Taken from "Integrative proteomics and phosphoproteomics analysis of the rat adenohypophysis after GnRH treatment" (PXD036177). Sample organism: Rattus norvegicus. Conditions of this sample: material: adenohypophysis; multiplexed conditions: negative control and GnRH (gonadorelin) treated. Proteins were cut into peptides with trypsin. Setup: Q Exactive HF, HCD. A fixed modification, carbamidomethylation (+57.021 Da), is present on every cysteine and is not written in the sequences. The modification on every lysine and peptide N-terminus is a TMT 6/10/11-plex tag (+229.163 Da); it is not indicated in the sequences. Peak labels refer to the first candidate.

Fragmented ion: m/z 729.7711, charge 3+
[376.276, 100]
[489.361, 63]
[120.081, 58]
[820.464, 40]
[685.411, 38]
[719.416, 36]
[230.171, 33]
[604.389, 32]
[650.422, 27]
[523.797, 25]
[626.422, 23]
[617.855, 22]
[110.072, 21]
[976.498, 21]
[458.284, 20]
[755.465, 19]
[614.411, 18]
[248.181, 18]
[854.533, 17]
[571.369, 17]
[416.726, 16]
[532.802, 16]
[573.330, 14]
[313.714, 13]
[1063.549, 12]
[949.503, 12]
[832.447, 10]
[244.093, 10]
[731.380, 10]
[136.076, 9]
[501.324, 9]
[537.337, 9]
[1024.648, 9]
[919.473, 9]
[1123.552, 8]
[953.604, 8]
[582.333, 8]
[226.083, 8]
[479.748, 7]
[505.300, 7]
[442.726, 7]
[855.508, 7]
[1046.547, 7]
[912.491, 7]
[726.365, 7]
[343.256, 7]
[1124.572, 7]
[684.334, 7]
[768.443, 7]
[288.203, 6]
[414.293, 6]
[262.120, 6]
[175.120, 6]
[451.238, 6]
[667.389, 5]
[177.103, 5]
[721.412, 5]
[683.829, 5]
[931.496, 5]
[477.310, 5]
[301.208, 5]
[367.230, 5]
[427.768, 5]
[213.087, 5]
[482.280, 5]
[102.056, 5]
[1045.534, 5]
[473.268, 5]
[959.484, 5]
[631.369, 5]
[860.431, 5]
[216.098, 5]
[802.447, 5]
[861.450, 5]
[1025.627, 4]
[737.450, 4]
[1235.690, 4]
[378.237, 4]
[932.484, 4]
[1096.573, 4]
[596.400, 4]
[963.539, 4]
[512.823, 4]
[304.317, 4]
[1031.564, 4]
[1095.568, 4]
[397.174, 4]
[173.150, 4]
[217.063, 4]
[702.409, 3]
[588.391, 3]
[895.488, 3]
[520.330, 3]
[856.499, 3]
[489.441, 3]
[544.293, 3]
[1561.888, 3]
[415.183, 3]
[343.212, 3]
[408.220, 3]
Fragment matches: 376.276 y(1), 489.361 y(2), 626.422 y(3), 313.714 y(3)++, 755.465 y(4), 378.237 y(4)++, 854.533 y(5), 427.768 y(5)++, 953.604 y(6), 477.310 y(6)++, 1024.648 y(7), 512.823 y(7)++, 367.230 b(1), 537.337 b(3), 650.422 b(4), 963.539 b(7), 482.280 b(7)++, 532.802 b(8)++, 582.333 b(9)++, 617.855 b(10)++, 667.389 b(11)++, 1561.888 b(13), 737.450 y(4)-H2O, 473.268 b(7)-H2O++, 523.797 b(8)-H2O++, 573.330 b(9)-H2O++, 415.183 int PSET, 102.056 Imm-E, 110.072 Imm-H, 230.171 cleaved tag
First choice: HGLLPSETVAVVEHIK 99%
Calculated monoisotopic mass: 2186.2829 Da
Intensity explained: 43%
Bond coverage: 12 of 15
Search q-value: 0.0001
Protein match: Pyridoxal phosphate homeostasis protein (Plpbp, A0ABK0LN13)
Protein's organism: Rattus norvegicus
Measured neutral mass: 2186.291 Da
Probable co-eluting peptide: IDINM(+15.99)SGFNETDDLK (3+), giving 458.284 b(2), 571.369 b(3), 604.389 y(3), 685.411 b(4), 719.416 y(4), 820.464 y(5), 832.447 b(5), 919.473 b(6), 949.503 y(6), 976.498 b(7), 1063.549 y(7)